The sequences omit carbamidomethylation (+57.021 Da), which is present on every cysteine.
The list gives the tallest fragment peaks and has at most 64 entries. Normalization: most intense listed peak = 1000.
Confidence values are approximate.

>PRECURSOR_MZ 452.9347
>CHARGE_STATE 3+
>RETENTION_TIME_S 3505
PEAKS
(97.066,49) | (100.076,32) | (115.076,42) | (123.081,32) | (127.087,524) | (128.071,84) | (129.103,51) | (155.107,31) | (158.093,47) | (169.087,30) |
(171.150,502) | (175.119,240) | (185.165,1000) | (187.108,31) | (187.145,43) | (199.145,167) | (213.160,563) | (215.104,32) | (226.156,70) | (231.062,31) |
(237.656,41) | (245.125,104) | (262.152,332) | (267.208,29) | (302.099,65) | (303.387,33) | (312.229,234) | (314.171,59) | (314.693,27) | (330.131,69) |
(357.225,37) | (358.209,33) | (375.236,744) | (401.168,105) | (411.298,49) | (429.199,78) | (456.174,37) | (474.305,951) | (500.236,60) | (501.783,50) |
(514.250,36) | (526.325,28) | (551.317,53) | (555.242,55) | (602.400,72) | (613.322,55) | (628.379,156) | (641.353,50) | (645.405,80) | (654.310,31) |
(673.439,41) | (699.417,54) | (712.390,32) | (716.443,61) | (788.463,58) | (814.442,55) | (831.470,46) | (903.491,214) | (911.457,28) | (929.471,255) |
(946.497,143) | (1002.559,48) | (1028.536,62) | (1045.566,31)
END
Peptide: VIVVDDAK[+43.0058]VISR - 90%
Modified residues: carbamylation on K8 | Elemental formula: C59H105N17O19 | Monoisotopic mass: 1355.7773 Da | Error: +3.7 ppm | Bond coverage: 10 of 11 | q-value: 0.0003 | Neutral mass: 1355.782 Da | Order taken from the database: V1-I2
Peak identities:
mz,ion
158.093,y1-NH3
171.150,internal-VV-CO
175.119,y1
185.165,a2
187.108,internal-VD-CO
199.145,internal-VV
213.160,b2
215.104,internal-VD
231.062,internal-DD
237.656,y4²⁺
245.125,y2-NH3
262.152,y2
302.099,internal-DDA
312.229,b3
314.171,internal-VVD
314.693,y5-NH3²⁺
330.131,internal-VDD
357.225,y3-H2O
358.209,y3-NH3
375.236,y3
401.168,internal-VDDA
411.298,b4
429.199,internal-VVDD
474.305,y4
526.325,b5
628.379,y5-NH3
641.353,b6
645.405,y5
699.417,y6-NH3
712.390,b7
716.443,y6
814.442,y7-NH3
831.470,y7
929.471,y8-NH3
946.497,y8
1028.536,y9-NH3
1045.566,y9

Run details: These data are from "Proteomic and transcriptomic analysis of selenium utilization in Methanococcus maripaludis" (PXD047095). This sample is of Methanococcus maripaludis origin. Cell pellets lysed in urea/thiourea, reduced with DTT, alkylated with iodoacetamide, trypsin digested, ZipTip C18 desalted; nanoLC on Acclaim PepMap C18 with label-free DDA on a Q Exactive HF via NanoMate. Sample conditions: strain: JJ (DSM 2067); genome: CP026606; material: cells; medium: McSe medium. The digesting enzyme was trypsin. How were the ions fragmented? By HCD.